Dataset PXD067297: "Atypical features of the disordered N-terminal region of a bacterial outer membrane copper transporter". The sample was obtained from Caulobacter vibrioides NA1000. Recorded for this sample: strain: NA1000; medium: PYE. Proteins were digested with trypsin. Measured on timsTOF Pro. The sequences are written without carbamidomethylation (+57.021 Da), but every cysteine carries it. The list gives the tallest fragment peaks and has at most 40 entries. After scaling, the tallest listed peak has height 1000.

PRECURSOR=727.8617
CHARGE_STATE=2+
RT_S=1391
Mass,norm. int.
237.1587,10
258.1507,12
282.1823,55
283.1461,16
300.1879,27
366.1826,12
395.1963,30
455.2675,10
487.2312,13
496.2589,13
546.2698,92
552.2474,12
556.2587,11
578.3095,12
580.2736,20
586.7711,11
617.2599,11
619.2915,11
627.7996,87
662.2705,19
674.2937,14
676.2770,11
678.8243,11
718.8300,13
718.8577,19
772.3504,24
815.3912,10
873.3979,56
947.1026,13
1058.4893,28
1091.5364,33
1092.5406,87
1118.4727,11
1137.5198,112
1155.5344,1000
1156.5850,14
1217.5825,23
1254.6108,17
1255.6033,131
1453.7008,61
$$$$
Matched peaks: y3+ +TM[Oxidation]K (395.1963), y6+ +YDV (772.3504), y7+ +T (873.3979), y9+ +GQ (1058.4893), y10+ +P (1155.5344), y11+ +V (1254.6108), y11++ (627.7996), b3+ +VTV (300.1879), y10-CH4SO+ (1091.5364), y10-H2O+ (1137.5198), y11-NH3++ (619.2915), b3-H2O+ (282.1823), precursor-H2O++ (718.8577)
Hits:
1. VTVPGQTYDVTM[Oxidation]K, probability 0.99
PTMs: oxidation on M12; Chemical formula: C63H103N15O22S; Theoretical neutral mass: 1453.7123 Da; Intensity explained: 69%; Bonds covered: 6 of 12; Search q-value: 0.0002; From protein: TonB-dependent receptor (CCNA_01021, A0A0H3C6A4); Measured neutral mass: 1453.709 Da